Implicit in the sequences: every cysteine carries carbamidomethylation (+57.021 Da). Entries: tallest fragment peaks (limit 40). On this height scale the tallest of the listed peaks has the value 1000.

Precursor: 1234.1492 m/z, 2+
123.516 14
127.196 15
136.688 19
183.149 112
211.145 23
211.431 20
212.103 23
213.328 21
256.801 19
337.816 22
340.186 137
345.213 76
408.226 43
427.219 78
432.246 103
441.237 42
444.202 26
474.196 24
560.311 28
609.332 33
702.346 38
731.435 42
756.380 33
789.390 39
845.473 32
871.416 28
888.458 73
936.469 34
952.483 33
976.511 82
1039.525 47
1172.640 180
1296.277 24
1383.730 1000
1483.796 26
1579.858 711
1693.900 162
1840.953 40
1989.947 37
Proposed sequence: VSPIETFNPVPNPVMNSLVSPTK 90%
PTMs: none
Theoretical neutral mass: 2466.2828 Da
Backbone bonds with an ion: 10 of 22
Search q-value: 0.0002
Precursor neutral mass: 2466.284 Da
Peak labels:
- 345.213: y3 +PTK
- 432.246: y4 +S
- 731.435: y7 +SLV
- 845.473: y8 +N
- 976.511: y9 +M
- 1172.640: y11 +PV
- 1383.730: y13 +PN
- 1579.858: y15 +PV
- 1693.900: y16 +N
- 1840.953: y17 +F
- 888.458: b8
- 609.332: b6-H2O
- 871.416: b8-NH3
- 183.149: internal PI-CO
- 211.145: internal PI
- 212.103: internal NP
- 340.186: internal PIE
- 408.226: internal NPVP
- 427.219: internal SPIE
- 441.237: internal PIET
- 702.346: internal PIETFN

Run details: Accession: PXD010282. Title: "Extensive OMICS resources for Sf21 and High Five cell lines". The study's record names Spodoptera frugiperda and Trichoplusia ni. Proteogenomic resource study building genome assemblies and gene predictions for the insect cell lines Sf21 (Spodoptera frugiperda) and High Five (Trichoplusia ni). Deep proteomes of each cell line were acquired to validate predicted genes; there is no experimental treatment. Experimental condition: strain: High Five; material: cells; extract: tryptic peptides, high pH reversed-phase prefractionated; method: MaxQuant Andromeda peak list, HCD FTMS. The digest was prepared with trypsin. Multiply charged fragments may be listed at their singly charged m/z, since the data were charge-deconvoluted.